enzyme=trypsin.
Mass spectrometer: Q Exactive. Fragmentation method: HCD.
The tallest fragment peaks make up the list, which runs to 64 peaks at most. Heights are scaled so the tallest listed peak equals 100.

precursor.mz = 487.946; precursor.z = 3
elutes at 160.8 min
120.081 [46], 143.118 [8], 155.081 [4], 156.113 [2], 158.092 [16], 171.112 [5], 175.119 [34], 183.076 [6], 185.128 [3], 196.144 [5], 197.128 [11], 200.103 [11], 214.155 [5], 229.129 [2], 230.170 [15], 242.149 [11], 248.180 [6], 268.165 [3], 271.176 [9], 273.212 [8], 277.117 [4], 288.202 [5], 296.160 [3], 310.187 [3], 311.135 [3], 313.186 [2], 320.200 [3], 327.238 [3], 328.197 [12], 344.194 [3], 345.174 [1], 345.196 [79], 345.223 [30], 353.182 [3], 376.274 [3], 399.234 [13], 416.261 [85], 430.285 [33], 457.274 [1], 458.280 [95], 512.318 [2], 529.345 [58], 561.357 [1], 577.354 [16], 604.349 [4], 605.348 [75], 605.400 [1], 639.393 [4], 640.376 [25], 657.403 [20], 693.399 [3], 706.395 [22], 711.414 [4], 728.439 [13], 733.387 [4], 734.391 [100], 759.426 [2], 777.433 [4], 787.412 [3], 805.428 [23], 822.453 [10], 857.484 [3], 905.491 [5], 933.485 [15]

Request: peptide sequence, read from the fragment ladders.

The precursor, m/z 487.946 with charge state 3+, has neutral mass 1460.816 Da.

Starting from water plus a proton (19.018), the y series reads from the C-terminus:
y1 175.119: +156.101 = R
y2 288.202: +113.083 = L/I
y3 345.223: +57.021 = G
y4 416.261: +71.038 = A
y5 529.345: +113.084 = L/I
y6 657.403: +128.058 = Q
y7 728.439: +71.036 = A
y8 857.484: +129.045 = E
Interval from the last y ion to the full peptide (MH+): 604.34 = a gap of unknown composition

b-ion ladder, read starting at the N-terminus, from a single proton (1.007):
b1 345.196: +344.189 = D with the terminal +229.16
b2 458.280: +113.084 = L/I
b3 605.348: +147.068 = F
b4 734.391: +129.043 = E
b5 805.428: +71.037 = A
b6 933.485: +128.057 = Q

With a calculated mass of 1460.819 Da, (+229.16)-DIFEAQIAGLR is the matched peptide. Caveat: nothing in these steps tells L from I.

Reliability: 99%
Annotated peaks:
ion	m/z
immonium F	120.081
int(GL-CO)	143.118
y1-NH3	158.092
int(GL)	171.112
y1	175.119
int(IA)	185.128
int(AQ)	200.103
int(QI-CO)	214.155
cleaved tag	230.170
int(QI)	242.149
y2-NH3	271.176
int(FE)	277.117
y2	288.202
int(AQI)	313.186
y3-NH3	328.197
b1	345.196
y3	345.223
y4-NH3	399.234
y4	416.261
a2	430.285
b2	458.280
y5-NH3	512.318
y5	529.345
a3	577.354
b3	605.348
y6-NH3	640.376
y6	657.403
a4	706.395
y7-NH3	711.414
y7	728.439
b4	734.391
a5	777.433
b5-H2O	787.412
b5	805.428
y8	857.484
a6	905.491
b6	933.485